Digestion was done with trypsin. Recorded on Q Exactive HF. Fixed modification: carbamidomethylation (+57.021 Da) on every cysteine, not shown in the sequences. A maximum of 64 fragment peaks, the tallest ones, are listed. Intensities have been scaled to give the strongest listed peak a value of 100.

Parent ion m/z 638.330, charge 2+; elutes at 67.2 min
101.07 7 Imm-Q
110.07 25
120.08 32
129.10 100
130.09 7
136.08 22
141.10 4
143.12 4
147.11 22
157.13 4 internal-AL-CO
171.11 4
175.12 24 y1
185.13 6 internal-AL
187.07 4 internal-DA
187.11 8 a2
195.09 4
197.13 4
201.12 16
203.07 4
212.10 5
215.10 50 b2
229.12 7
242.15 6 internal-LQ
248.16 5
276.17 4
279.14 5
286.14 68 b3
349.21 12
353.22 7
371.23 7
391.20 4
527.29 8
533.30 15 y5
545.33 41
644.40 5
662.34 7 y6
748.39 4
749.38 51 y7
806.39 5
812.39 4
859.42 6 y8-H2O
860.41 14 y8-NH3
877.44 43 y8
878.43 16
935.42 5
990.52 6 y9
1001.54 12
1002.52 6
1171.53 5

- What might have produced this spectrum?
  {"VDALQSESSALR": "99%"}
Likely interfering peptide: FKDEIVPVTTK [z=2] - 147.11 (y1); 248.16 (y2); 276.17 (b2); 349.21 (y3); 391.20 (b3); 545.33 (y5); 644.40 (y6)